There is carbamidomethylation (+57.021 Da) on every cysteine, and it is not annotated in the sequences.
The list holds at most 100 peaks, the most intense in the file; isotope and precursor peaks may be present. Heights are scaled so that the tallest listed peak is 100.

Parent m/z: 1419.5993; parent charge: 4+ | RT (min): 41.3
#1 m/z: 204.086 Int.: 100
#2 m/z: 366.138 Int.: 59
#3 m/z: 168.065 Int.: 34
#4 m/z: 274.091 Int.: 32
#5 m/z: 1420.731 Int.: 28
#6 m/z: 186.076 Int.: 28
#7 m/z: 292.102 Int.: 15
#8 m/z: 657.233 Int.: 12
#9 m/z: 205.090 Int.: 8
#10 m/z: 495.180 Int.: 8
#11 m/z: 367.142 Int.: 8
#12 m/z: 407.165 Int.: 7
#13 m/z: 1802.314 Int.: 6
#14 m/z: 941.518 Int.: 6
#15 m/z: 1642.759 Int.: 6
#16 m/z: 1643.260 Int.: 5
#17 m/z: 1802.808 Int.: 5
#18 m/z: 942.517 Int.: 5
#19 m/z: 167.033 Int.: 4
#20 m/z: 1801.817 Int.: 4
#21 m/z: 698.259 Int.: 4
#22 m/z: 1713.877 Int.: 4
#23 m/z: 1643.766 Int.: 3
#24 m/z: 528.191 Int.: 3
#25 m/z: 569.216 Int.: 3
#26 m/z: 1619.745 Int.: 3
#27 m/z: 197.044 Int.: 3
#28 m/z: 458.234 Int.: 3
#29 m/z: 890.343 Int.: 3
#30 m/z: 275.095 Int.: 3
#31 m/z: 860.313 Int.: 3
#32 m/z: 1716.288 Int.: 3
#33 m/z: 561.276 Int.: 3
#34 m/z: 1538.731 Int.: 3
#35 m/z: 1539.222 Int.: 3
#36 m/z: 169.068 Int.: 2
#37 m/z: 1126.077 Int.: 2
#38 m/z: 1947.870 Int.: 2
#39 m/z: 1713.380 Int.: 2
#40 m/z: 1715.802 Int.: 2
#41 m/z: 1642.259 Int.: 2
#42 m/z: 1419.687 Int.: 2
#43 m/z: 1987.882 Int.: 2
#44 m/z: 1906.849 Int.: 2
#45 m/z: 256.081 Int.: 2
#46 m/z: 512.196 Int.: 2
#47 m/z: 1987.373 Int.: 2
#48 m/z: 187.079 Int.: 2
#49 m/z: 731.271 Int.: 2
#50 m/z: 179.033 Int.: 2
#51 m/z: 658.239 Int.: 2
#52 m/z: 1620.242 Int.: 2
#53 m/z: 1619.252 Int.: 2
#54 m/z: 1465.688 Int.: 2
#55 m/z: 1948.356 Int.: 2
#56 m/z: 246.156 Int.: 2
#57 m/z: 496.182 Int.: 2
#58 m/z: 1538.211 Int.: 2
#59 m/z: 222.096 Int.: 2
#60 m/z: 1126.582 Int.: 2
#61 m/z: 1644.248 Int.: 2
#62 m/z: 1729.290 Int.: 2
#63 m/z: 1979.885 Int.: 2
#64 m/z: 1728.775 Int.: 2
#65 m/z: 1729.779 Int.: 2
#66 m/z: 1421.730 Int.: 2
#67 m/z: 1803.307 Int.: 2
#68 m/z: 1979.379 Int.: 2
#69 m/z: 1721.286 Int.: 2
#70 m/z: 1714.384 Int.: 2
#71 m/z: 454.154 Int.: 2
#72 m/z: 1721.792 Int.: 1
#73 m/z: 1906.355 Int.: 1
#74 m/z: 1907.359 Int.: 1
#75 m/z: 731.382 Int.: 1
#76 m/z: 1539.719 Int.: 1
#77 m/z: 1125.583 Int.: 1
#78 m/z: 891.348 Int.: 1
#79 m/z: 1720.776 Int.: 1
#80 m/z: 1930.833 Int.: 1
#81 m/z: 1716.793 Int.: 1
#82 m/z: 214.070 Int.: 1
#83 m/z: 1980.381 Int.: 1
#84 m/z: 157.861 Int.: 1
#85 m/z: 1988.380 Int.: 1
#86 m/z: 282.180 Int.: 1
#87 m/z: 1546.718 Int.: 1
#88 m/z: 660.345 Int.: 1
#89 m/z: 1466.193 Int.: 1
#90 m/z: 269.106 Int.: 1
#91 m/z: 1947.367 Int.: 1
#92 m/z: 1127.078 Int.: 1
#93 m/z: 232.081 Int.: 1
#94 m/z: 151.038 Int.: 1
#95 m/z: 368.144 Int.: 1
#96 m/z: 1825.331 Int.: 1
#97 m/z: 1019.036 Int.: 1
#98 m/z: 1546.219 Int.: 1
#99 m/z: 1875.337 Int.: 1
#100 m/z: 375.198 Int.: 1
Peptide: no confident match
Neutral mass: 5674.368 Da

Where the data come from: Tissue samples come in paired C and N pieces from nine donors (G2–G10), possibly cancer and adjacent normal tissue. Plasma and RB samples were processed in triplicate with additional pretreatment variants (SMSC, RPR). Proteins digested either in solution (ISD) or by protein aggregation capture (PAC); optional plasma pretreatments coded SMSC and RPR; LC-MS/MS proteomics. The peptides come from proteins digested with trypsin. Precursor fragmentation: HCD.